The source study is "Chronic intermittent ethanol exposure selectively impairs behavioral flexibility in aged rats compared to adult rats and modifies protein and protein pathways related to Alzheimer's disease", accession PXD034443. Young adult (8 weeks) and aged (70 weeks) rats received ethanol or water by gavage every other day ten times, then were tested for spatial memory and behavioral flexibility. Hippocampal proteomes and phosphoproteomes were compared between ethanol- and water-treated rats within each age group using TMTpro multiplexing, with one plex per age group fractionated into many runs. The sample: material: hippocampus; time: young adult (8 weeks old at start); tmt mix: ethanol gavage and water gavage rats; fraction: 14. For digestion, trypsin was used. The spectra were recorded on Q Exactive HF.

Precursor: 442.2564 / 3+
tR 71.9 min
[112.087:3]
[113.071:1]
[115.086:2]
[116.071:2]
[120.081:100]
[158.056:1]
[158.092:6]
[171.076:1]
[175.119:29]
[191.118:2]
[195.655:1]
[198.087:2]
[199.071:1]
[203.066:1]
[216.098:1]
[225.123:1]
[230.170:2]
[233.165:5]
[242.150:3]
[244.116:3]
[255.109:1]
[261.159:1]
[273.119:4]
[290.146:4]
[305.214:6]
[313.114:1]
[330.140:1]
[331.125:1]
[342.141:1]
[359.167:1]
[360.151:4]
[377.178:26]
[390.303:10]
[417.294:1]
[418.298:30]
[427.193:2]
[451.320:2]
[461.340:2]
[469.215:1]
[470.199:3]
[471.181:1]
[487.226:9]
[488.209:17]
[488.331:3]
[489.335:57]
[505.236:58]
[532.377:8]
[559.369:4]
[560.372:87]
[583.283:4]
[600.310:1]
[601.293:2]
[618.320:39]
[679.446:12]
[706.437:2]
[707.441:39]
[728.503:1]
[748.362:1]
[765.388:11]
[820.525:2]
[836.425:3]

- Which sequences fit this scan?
  [+304.2071]-IAAFLQSDR - 99%

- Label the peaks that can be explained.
  175.12 → y1
290.15 → y2
377.18 → y3
505.24 → y4
618.32 → y5
765.39 → y6
836.43 → y7
418.30 → b1
489.34 → b2
560.37 → b3
707.44 → b4
820.53 → b5
158.09 → y1-17
273.12 → y2-17
359.17 → y3-18
360.15 → y3-17
487.23 → y4-18
488.21 → y4-17
244.12 → y4-18^2+
600.31 → y5-18
601.29 → y5-17
748.36 → y6-17
390.30 → a1
461.34 → a2
532.38 → a3
679.45 → a4
198.09 → internal-QS-18
203.07 → internal-SD
216.10 → internal-QS
233.17 → internal-FL-28
242.15 → internal-LQ
261.16 → internal-FL
313.11 → internal-QSD-18
331.13 → internal-QSD
112.09 → imm R-17
120.08 → imm F
305.21 → cleaved tag

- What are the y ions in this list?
  y1, y2, y3, y4, y5, y6 and y7.

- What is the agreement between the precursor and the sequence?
  The calculated m/z is 442.2563, so the error is +0.2 ppm.